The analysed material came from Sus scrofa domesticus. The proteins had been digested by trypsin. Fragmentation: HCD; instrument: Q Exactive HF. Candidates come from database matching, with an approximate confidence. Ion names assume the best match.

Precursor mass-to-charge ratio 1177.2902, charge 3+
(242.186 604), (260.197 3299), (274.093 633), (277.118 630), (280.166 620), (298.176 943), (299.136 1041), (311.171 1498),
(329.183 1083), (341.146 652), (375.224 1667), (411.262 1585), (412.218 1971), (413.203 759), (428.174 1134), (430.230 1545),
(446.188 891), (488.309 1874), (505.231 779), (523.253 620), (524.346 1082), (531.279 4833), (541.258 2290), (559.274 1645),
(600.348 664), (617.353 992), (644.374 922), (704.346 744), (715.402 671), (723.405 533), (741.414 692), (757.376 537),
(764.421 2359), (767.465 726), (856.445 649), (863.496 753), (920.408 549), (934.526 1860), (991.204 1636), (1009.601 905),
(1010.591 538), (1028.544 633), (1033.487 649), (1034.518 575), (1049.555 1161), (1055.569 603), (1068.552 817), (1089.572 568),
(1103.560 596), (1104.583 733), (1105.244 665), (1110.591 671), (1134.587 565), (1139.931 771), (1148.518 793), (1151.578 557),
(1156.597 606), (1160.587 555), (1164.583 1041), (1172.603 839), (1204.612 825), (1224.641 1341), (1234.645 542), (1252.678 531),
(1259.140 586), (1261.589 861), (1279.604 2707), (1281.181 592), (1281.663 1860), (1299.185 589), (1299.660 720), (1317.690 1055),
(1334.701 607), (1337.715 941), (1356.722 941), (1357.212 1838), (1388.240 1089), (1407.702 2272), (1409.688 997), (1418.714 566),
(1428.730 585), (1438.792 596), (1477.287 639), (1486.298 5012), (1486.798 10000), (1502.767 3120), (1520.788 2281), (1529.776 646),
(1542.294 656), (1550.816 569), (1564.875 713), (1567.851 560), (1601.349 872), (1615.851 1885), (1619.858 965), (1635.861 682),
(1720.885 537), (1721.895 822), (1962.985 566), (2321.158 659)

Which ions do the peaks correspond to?
* 260.197 = y2
* 375.224 = y3
* 488.309 = y4
* 617.353 = y5
* 764.421 = y6
* 863.496 = y7
* 934.526 = y8
* 1049.555 = y9
* 1164.583 = y10
* 1279.604 = y11
* 1407.702 = y12
* 704.346 = y12++
* 1520.788 = y13
* 1619.858 = y14
* 1720.885 = y15
* 1962.985 = y17
* 1160.587 = y20++
* 1224.641 = y21++
* 1281.181 = y22++
* 1337.715 = y23++
* 1388.240 = y24++
* 1486.298 = y26++
* 1550.816 = y27++
* 1601.349 = y28++
* 1110.591 = y29+++
* 329.183 = b3
* 430.230 = b4
* 559.274 = b5
* 856.445 = b8
* 1567.851 = b14
* 1635.861 = b29++
* 242.186 = y2-H2O
* 1261.589 = y11-H2O
* 1502.767 = y13-H2O
* 1151.578 = y20-H2O++
* 1477.287 = y26-H2O++
* 1542.294 = y27-NH3++
* 311.171 = b3-H2O
* 412.218 = b4-H2O
* 413.203 = b4-NH3
* 541.258 = b5-H2O
* 531.279 = a5
* 277.118 = int FE
* 280.166 = int PVT-H2O
* 298.176 = int PVT
* 411.262 = int PVTL
* 446.188 = int SQTE
* 505.231 = int FEID
* 524.346 = int PVTLI
* 1486.798 = y26++ 13C
* 1721.895 = y15 13C

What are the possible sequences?
LSQTEPVTLIKDIENQTVLKDDDAVFEIDIK [high, 99%]